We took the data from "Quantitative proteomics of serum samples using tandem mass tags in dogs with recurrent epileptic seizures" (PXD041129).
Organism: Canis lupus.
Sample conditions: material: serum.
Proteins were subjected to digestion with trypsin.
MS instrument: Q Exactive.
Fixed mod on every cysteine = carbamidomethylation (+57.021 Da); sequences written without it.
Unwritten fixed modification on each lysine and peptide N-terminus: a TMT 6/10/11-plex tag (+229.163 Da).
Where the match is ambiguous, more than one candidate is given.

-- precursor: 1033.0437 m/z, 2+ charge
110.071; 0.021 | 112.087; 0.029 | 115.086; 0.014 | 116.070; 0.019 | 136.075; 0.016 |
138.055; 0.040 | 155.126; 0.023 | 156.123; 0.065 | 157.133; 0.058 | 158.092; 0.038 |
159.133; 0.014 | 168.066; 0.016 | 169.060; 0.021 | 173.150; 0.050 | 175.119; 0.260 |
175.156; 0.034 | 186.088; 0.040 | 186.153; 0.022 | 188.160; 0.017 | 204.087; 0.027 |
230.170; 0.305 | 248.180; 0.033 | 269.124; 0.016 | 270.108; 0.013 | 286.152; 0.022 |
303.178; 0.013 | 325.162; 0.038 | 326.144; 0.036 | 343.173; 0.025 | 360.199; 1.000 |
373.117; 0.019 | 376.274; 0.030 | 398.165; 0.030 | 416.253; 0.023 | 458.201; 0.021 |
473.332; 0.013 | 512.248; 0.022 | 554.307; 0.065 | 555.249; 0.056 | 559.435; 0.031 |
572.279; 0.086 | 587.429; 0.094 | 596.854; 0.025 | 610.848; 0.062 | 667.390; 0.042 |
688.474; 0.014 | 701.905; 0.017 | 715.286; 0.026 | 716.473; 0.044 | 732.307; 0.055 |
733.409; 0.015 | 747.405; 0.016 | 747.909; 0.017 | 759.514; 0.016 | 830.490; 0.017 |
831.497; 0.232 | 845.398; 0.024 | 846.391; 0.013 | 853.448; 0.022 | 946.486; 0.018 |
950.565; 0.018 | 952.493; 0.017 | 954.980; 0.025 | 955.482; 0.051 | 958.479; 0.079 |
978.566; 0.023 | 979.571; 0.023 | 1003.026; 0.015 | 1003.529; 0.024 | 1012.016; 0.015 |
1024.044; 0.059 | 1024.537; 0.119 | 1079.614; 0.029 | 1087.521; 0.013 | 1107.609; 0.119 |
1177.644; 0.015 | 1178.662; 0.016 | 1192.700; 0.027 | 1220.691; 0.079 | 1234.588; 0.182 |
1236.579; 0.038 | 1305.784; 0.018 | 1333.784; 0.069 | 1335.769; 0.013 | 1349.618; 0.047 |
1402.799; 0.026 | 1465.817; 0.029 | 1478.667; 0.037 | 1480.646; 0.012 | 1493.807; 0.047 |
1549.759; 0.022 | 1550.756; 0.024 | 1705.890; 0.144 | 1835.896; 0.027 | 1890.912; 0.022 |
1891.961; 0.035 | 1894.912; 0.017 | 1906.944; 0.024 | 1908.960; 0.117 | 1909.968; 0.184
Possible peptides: {"KEDFELLCPDGQR": "99%"}
Chemical formula: C84[13C]8H147N21[15N]2O28S
Monoisotopic mass: 2064.0716 Da
Precursor mass error: +0.6 ppm
Matched intensity: 70%
Cleavages seen: 11 of 12
Protein match: Serotransferrin (INHCA, A0A8C0TKF4)
Protein positions: 633-645
Species: Canis lupus
Measured neutral mass: 2064.073 Da
Fragment annotation: 175.119 y1 +R; 303.178 y2 +Q; 360.199 y3 +G; 572.279 y5 +PD; 732.307 y6 +C; 845.398 y7 +L; 958.479 y8 +L; 1087.521 y9 +E; 1234.588 y10 +F; 1349.618 y11 +D; 1478.667 y12 +E; 587.429 b1 +K; 716.473 b2 +E; 831.497 b3 +D; 978.566 b4 +F; 1107.609 b5 +E; 1220.691 b6 +L; 610.848 b6++; 1333.784 b7 +L; 667.390 b7++; 1493.807 b8 +C; 747.405 b8++; 1705.890 b10 +PD; 853.448 b10++; 158.092 y1-NH3; 286.152 y2-NH3; 343.173 y3-NH3; 458.201 y4-NH3; 555.249 y5-NH3; 715.286 y6-NH3; 559.435 a1; 688.474 a2; 1079.614 a5; 1192.700 a6; 1305.784 a7; 1465.817 a8; 1024.044 precursor-H2O++; 1024.537 precursor-NH3++; 186.088 int. GQ; 270.108 int. PDG; 373.117 int. CPD; 398.165 int. PDGQ; 112.087 R-NH3 immonium; 230.170 intact tag; 747.909 b8++ isotope; 979.571 b4 isotope